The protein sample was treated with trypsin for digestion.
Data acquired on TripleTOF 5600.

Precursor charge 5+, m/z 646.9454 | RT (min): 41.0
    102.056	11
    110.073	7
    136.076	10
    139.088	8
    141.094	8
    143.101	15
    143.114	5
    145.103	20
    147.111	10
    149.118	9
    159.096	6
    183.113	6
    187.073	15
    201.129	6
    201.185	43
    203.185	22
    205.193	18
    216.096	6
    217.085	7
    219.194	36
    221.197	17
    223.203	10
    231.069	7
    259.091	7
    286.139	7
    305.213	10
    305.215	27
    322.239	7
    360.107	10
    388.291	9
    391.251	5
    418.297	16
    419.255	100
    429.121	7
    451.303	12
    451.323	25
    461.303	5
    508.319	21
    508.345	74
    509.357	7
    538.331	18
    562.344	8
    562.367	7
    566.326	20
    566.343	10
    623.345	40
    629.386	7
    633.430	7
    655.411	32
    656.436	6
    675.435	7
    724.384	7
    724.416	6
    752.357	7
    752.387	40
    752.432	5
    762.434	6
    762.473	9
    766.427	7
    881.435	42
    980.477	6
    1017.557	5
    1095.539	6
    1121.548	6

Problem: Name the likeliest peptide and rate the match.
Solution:
- (itraq8)-NFGEEVDDESLK(itraq8)ELFSQFGK(itraq8) [near certain, 99%]

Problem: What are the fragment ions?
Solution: 102.056 -> imm E; 187.073 -> internal GE; 217.085 -> internal ES; 259.091 -> internal EE; 305.213 -> cleaved tag; 360.107 -> internal DDE; 419.255 -> b1; 451.323 -> y1; 508.345 -> y2; 538.331 -> a2; 566.326 -> b2; 623.345 -> b3; 633.430 -> internal SLK(itraq8); 655.411 -> y3; 675.435 -> internal LK(itraq8)E; 752.387 -> b4; 762.473 -> internal ESLK(itraq8); 766.427 -> y4-NH3; 881.435 -> b5; 1017.557 -> y6; 1095.539 -> b7

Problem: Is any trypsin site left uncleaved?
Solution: The missed-cleavage count is 1, with no cut after K12.

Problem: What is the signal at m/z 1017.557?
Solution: The peak at m/z 1017.557 is assigned to y6, which represents the last 6 residues (FSQFGK), charge 1+.